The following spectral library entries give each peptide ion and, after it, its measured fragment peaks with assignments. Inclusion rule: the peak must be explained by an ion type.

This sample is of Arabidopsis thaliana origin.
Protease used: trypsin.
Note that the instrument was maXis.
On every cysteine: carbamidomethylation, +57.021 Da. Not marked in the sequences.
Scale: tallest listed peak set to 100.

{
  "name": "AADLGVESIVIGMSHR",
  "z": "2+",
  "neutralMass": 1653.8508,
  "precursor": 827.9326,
  "moz": [587.269,799.425,1128.583,700.357,999.539,527.277,428.217,258.108,399.210,656.323,838.432,856.435,1227.648,743.355,699.378,357.174,499.287,530.247,955.511,1266.650,229.116],
  "relInt": [100,92,90,79,68,34,30,28,27,19,18,14,13,13,12,12,11,11,10,10,10],
  "ion": ["y5+","y7+","y10+","y6+","y9+","b6+","b5+","b3+","y3+","b7+","b9-H2O+","b9+","y11+","b8+","y13++","ADLG internal","a6+","y4+","b10+","y12-H2O+","DL internal"]
}
Reliability: confident

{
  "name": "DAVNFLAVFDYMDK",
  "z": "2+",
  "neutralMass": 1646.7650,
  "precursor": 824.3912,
  "moz": [988.442,1101.523,818.344,1248.591,917.412,643.304,547.246,671.278,813.413,1362.649],
  "relInt": [100,57,46,37,35,25,24,20,14,14],
  "ion": ["y8+","y9+","y6+","y10+","y7+","b6-NH3+","b5+","y5+","b8-NH3+","y11+"]
}
Reliability: confident

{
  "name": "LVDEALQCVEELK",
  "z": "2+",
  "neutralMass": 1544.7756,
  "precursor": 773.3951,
  "moz": [1333.634,1018.526,905.442,777.382,1089.563,888.410,328.185,528.267,316.114,518.279,429.198,457.231,617.353,213.160,260.196,371.231,641.347,1218.604,344.145,389.238,536.767],
  "relInt": [100,79,71,59,52,39,38,38,31,30,28,24,19,19,16,15,14,14,14,13,9],
  "ion": ["y11+","y8+","y7+","y6+","y9+","y7-NH3+","b3+","b5+","DEA internal","y4+","DEAL internal","b4+","y5+","b2+","y2+","y3-H2O+","b6+","y10+","VDE internal","y3+","y9-NH3++"]
}
Reliability: confident

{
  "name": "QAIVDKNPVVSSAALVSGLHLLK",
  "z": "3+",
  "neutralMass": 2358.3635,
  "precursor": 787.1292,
  "moz": [781.123,866.546,767.478,690.878,1050.667,680.444,646.354,979.631,747.420,655.360,1295.769,260.197,682.369,1024.099,532.809,313.187,373.281,483.275,510.339,610.834,796.954,524.298,1394.835,1064.612,738.907,917.049,1107.137,769.425,1050.593,974.568,1080.640,840.470,474.760,525.837,965.542,576.323,619.837,433.741,1121.703,948.514],
  "relInt": [100,56,46,44,31,30,30,29,16,15,14,13,13,12,12,11,11,11,10,10,9,9,8,8,8,8,7,7,7,7,7,6,6,6,6,6,6,5,5,5],
  "ion": ["precursor-H2O+++","y8+","y7+","b14++","y10+","y6+","b13-H2O++","y9+","b15++","b13++","y13+","y2+","b14-NH3++","y20++","b10++","b3+","y3+","b9++","y4+","b12-H2O++","b16++","b10-NH3++","y14+","b10+","b15-NH3++","y18++","b22++","b7+","b21++","y19++","y21++","b17++","b9-NH3++","y10++","b9+","b11++","b12++","b8++","y11+","b9-NH3+"]
}
Reliability: confident

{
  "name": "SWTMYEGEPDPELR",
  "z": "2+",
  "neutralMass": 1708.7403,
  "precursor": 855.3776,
  "moz": [726.378,912.443,514.298,1041.483,1204.551,375.166,357.155,1436.643,1335.591,274.119,488.196,651.261,669.270,984.377,506.210,966.365,846.375,246.123,293.113,780.299,641.273,956.382,602.779,798.307,479.175,288.204,525.201],
  "relInt": [100,65,62,51,46,36,24,24,21,20,15,15,9,8,8,8,7,6,6,6,5,5,5,4,4,3,3],
  "ion": ["y6+","y8+","y4+","y9+","y10+","b3+","b3-H2O+","y12+","y11+","b2+","b4-H2O+","b5-H2O+","b5+","b8+","b4+","b8-H2O+","precursor-H2O++","a2+","YE internal","b6-H2O+","a5+","a8+","y10++","b6+","YEGE internal","y2+","TMYE internal"]
}
Reliability: confident